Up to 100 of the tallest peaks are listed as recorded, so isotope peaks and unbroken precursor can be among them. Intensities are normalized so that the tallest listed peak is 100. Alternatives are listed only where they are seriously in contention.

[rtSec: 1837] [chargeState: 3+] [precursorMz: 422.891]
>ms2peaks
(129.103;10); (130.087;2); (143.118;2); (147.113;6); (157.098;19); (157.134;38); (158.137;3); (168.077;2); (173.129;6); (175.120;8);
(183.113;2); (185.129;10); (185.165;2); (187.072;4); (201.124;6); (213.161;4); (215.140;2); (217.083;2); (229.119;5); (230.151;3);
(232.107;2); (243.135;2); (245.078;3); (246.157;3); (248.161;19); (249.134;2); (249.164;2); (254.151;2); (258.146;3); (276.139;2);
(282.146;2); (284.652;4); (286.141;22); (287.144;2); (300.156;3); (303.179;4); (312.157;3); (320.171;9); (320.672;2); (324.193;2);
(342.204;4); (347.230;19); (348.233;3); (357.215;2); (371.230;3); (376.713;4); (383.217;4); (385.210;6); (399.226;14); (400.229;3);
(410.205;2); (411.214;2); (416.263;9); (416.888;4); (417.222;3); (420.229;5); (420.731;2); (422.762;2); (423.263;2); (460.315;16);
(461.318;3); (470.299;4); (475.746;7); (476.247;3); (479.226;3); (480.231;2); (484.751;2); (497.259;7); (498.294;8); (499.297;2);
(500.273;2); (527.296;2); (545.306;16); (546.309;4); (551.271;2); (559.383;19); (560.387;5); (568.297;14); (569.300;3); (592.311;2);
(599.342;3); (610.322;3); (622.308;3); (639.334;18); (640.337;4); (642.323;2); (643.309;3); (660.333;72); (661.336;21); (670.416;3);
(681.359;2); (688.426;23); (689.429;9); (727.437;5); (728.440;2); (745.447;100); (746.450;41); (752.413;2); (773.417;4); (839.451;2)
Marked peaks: y1 = 175.120; y2 = 246.157; y3 = 383.217; y4 = 497.259; y4^2+ = 249.134; y5 = 568.297; y5^2+ = 284.652; y6 = 639.334; y6^2+ = 320.171; y7 = 752.413; y7^2+ = 376.713; y8 = 839.451; y8^2+ = 420.229; y9^2+ = 484.751; y5-17 = 551.271; y5-17^2+ = 276.139; y6-17 = 622.308; y9-18^2+ = 475.746; b2-18 = 168.077; b3-17 = 282.146; b4-18 = 410.205; b6-18 = 610.322; b7-18 = 681.359; p-18^3+ = 416.888; y6^2+ isotope = 320.672; p-18^3+ isotope = 417.222; y8^2+ isotope = 420.731; y9-18^2+ isotope = 476.247; y5 isotope = 569.300; y6 isotope = 640.337
Ranking:
1) QGLESLAANHAR, almost certain
Modified residues: none; Formula: C52H87N19O18; Bond coverage: 9 of 11; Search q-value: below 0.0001; Source protein: Tyrosine--tRNA ligase (Yars2, A0A8C2MSX7); Protein positions: 141-152; Observed mass: 1265.651 Da

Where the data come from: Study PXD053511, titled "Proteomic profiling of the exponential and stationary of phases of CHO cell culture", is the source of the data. Source species: Cricetulus griseus. Recorded for this sample: strain: CHO-K1GS (non-antibody producing); material: cell pellet; medium: CD FortiCHO with 4 mM L-glutamine; treatment: cycloheximide before harvest; dose: 100 µg/ml for 5 min; time: 96 h (exponential phase). The peptides come from proteins digested with trypsin. Instrument: Orbitrap Eclipse, HCD.